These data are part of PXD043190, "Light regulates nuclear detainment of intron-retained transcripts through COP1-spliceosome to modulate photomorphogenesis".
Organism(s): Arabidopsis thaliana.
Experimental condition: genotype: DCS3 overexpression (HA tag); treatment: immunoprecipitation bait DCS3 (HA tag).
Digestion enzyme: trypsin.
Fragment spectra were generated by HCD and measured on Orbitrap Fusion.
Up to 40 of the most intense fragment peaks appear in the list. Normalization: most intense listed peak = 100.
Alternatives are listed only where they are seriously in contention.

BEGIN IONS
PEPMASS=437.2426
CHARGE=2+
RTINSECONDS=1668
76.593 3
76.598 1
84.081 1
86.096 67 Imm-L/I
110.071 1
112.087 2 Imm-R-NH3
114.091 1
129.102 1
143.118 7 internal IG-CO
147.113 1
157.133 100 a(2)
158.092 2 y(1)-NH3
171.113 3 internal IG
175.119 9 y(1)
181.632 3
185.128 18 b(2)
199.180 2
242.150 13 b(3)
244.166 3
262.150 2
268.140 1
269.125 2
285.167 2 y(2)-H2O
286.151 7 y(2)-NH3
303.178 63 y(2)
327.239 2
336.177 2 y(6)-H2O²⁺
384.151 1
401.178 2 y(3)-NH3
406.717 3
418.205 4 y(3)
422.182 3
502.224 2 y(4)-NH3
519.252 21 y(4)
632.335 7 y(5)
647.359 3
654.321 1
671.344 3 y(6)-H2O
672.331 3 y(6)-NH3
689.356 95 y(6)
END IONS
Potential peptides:
* AIGLTDQR (very strong, 99%)
Modifications: none | Formula: C36H64N12O13 | Theoretical neutral mass: 872.4716 Da | Explained intensity: 92% | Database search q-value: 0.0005